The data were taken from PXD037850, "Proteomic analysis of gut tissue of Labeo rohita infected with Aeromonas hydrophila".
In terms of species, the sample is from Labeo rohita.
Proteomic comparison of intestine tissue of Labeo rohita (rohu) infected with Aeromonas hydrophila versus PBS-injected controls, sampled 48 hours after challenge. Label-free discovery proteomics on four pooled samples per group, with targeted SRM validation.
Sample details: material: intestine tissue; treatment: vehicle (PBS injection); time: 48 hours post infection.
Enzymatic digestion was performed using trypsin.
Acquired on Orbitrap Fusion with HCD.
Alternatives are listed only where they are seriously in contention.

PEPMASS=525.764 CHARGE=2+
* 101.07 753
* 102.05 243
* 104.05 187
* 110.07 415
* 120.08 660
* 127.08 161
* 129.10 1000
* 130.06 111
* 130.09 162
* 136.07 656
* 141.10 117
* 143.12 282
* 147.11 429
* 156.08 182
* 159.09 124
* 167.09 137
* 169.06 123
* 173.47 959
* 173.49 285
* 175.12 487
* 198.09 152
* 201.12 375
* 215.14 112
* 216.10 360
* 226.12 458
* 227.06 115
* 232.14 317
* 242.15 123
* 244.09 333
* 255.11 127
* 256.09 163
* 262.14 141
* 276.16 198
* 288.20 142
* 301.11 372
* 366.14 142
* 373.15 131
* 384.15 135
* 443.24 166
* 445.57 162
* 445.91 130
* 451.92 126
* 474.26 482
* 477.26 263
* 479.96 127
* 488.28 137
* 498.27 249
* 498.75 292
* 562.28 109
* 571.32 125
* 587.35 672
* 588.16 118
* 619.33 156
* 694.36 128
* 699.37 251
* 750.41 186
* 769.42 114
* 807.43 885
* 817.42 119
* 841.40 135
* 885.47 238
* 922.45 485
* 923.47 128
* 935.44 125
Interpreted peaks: 101.07 (a1); 102.05 (imm(E)); 136.07 (imm(Y)); 175.12 (y1); 216.10 (a2); 232.14 (y2); 244.09 (b2); 301.11 (b3); 474.26 (y4); 587.35 (y5); 750.41 (y6); 807.43 (y7); 922.45 (y8)
Likeliest peptide: (+57.02)-ADGYILEGR
Assignment confidence: 85%
Competing matches: something else (15%)
PTMs: carbamidomethylation on the N-terminus | Molecular formula: C45H71N13O16 | Calculated mass: 1049.5142 Da | Bonds covered: 7 of 8